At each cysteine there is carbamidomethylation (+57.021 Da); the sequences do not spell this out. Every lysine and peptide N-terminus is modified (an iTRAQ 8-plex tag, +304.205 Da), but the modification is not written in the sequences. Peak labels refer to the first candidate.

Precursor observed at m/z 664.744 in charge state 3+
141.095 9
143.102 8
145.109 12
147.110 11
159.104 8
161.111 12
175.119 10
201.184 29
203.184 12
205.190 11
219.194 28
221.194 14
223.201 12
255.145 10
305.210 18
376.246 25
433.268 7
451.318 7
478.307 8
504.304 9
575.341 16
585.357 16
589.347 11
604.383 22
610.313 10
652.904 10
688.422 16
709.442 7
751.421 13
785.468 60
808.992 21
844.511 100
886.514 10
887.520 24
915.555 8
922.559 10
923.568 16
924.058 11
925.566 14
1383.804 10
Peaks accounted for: 175.119 = y_1 | 589.347 = y_5 | 785.468 = y_7 | 709.442 = y_10(2+) | 808.992 = y_13(2+) | 376.246 = b_1 | 433.268 = b_2 | 504.304 = b_3 | 575.341 = b_4 | 688.422 = b_5 | 604.383 = b_7(2+) | 652.904 = b_8(2+) | 255.145 = y_2-17 | 305.210 = cleaved tag
Proposed sequence: AGAAISKPVGIFPR (confidence 0.99)
Formula: C78[13C]14H154N24[15N]2O22
Theoretical neutral mass: 1991.2141 Da
Matched intensity: 37%
Backbone bonds with an ion: 9 of 13
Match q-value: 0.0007
Organism: Phaeodactylum tricornutum
Observed mass: 1991.210 Da
Order not shown by the fragments: S6-K7, G10-P13

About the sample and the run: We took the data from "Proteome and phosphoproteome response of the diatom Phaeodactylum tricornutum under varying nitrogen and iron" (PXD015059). The biological material was derived from Phaeodactylum tricornutum. Sample details: material: cells. The protease here was trypsin. Mass spectrometer: LTQ Orbitrap Velos.